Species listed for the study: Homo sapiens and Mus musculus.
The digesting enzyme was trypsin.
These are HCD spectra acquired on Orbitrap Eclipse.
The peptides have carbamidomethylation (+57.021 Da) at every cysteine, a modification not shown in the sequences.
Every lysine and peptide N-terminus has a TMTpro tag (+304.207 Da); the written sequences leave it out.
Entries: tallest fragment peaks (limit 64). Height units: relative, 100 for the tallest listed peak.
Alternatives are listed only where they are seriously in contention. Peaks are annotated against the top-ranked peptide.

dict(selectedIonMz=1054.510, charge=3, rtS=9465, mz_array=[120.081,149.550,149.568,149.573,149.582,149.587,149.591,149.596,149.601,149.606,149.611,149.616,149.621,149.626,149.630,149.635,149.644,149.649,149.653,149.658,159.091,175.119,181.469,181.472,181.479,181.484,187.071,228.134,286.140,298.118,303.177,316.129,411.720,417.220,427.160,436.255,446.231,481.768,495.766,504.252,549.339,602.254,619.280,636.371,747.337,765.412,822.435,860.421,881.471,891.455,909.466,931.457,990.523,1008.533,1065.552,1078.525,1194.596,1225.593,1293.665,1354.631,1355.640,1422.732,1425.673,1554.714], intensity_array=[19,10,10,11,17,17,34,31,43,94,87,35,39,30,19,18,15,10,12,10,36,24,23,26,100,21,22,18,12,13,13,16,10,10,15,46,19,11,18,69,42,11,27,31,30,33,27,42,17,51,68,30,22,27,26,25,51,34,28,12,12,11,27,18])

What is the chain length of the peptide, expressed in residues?
A total of 25 residues.

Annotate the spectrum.
immonium F 120.081, immonium W 159.091, y1 175.119, int EG 187.071, int VQ 228.134, int VGE 286.140, int WE-H2O 298.118, y2 303.177, int WE 316.129, y3 417.220, b1 436.255, y4 504.252, b2 549.339, y5-NH3 602.254, y5 619.280, b3 636.371, y6 747.337, b4 765.412, b5 822.435, y7 860.421, a6 881.471, b6-H2O 891.455, b6 909.466, y8 931.457, b7-H2O 990.523, b7 1008.533, b8 1065.552, y9 1078.525, b9 1194.596, y10 1225.593, b10 1293.665, y11 1354.631, y11 isotope 1355.640, y12 1425.673, y13 1554.714

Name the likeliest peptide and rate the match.
MLSEGSVGEVQWEAEFFALQDSNQR
P(correct): 0.99

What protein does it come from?
Homer protein homolog 3 (Homer3, Q99JP6, Mus musculus), residues 174 to 198.

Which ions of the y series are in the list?
y1, y2, y3, y4, y5, y6, y7, y8, y9, y10, y11, y12 and y13.

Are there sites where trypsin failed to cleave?
No missed cleavages.